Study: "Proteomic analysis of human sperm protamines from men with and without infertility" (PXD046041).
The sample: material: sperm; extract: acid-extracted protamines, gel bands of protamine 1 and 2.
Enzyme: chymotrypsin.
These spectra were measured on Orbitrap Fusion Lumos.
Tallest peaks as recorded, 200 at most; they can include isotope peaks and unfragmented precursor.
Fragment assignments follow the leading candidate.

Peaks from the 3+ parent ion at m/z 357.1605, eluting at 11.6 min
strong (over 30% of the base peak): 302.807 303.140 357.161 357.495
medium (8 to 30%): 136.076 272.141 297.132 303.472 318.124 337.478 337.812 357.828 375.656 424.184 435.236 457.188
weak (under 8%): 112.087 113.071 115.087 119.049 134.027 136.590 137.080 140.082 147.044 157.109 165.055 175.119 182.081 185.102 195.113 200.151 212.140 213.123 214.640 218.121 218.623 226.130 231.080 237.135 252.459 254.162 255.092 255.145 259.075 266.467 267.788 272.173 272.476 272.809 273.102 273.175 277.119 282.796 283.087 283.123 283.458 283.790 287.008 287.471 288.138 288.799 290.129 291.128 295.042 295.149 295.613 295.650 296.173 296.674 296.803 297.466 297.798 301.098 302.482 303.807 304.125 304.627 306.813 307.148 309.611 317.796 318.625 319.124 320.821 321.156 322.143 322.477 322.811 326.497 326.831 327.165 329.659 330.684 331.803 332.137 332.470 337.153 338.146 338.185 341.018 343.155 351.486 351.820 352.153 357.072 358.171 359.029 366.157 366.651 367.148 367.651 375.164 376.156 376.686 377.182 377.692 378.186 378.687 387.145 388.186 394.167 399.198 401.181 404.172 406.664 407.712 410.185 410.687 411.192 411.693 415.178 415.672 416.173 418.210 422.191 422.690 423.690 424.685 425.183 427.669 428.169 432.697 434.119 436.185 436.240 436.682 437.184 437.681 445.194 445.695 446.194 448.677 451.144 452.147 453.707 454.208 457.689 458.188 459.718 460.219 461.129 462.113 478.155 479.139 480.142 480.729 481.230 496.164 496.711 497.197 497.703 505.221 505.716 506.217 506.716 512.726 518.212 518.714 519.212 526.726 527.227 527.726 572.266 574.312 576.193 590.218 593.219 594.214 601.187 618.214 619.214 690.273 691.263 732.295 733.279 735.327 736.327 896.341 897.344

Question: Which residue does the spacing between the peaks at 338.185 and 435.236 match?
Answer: Between the peaks lies a gap of 97.051, matching proline (P), for which the residue mass is 97.053.

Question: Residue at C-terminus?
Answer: Residue: tyrosine (Y).

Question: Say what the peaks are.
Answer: 182.081: y1 +Y; 338.185: y2 +R; 435.236: y3 +P; 218.121: y3++; 296.173: y4++ +R; 376.686: y5++ +C(cm); 457.188: y6++ +C(cm); 318.124: b2 +RC(cm); 479.139: b3 +C(cm); 732.295: b5 +RP; 366.651: b5++; 321.156: y2-NH3; 418.210: y3-NH3; 574.312: y4-NH3; 735.327: y5-NH3; 896.341: y6-NH3; 448.677: y6-NH3++; 301.098: b2-NH3; 461.129: b3-H2O; 462.113: b3-NH3; 618.214: b4-NH3; 309.611: b4-NH3++; 436.185: b6-NH3++; 290.129: a2; 451.144: a3; 351.486: precursor-NH3+++; 357.161: precursor+++; 415.178: internal C(cm)RP; 576.193: internal C(cm)C(cm)RP; 112.087: immonium R-NH3; 136.076: immonium Y; 137.080: immonium Y M+1; 218.623: y3++ M+1; 296.674: y4++ M+1; 319.124: b2 M+1; 351.820: precursor-NH3+++ M+1; 352.153: precursor-NH3+++ M+2; 357.495: precursor+++ M+1; 357.828: precursor+++ M+2; 436.240: y3 M+1; 452.147: a3 M+1; 457.689: y6++ M+1; 458.188: y6++ M+2; 480.142: b3 M+1; 619.214: b4-NH3 M+1; 736.327: y5-NH3 M+1; 897.344: y6-NH3 M+1

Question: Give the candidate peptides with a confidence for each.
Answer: RC(cm)C(cm)RPRY - very high, 99%

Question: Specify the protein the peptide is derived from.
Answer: Sperm protamine P1 (PRM1, P04553), residues 38 to 44.

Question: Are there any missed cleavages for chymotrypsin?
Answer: There are none.

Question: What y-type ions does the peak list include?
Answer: y1, y2, y3, y4, y5 and y6.

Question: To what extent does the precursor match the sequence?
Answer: A theoretical m/z of 357.1604 puts the error at +0.3 ppm.